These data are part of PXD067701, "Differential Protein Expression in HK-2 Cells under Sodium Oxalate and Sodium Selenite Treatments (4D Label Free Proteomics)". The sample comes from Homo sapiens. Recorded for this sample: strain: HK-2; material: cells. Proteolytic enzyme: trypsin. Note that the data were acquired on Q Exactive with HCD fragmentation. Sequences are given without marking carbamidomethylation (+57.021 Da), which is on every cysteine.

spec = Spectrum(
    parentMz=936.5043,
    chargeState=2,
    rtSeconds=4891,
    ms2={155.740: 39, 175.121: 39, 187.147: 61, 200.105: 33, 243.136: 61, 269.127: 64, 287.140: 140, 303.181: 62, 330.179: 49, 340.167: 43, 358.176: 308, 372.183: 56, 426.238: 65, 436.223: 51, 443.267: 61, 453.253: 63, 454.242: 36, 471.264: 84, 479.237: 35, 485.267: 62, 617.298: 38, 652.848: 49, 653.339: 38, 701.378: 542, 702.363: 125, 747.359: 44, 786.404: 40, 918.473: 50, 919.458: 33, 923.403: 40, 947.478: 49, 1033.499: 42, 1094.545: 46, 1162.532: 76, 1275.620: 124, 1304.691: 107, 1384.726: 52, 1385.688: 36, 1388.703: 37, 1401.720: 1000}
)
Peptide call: GTQALPPLFSLGYHQSR [99%]
PTMs: none | Error: +13.4 ppm | Intensity explained: 71% | Cleavages seen: 8 of 16 | Source protein: Neutral alpha-glucosidase AB (GANAB, Q14697) | Protein's organism: Homo sapiens | Neutral mass: 1870.994 Da | Order not shown by the fragments: G1-Q3, P7-L8, S10-L11, G12-S16
Labelled peaks: y1 at 175.121; y6 at 747.359; y8 at 947.478; y9 at 1094.545; y11 at 1304.691; y11^2+ at 652.848; y12 at 1401.720; y12^2+ at 701.378; b3 at 287.140; b4 at 358.176; b5 at 471.264; y12-NH3 at 1384.726; b3-H2O at 269.127; b4-H2O at 340.167; b5-H2O at 453.253; b5-NH3 at 454.242; a4 at 330.179; a5 at 443.267; QA internal at 200.105